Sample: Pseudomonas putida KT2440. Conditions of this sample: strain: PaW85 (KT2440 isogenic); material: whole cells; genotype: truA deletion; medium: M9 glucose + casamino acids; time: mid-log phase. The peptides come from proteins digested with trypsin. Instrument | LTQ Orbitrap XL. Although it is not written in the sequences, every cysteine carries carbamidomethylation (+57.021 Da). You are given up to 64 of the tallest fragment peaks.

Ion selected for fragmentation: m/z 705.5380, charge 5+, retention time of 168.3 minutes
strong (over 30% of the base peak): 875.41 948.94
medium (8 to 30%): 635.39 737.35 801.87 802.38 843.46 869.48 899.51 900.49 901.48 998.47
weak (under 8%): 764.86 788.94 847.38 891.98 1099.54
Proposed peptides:
  VATHILAYEDDSNVVFFEGNYTEYEADRKK (toss-up)
Precursor neutral mass: 3522.654 Da
Peaks accounted for:
ion	m/z
y12^2	737.35
y13^2	801.87
y14^2	875.41
y15^2	948.94
y16^2	998.47
b6	635.39
b8	869.48
b14^2	764.86
y13^2 M+1	802.38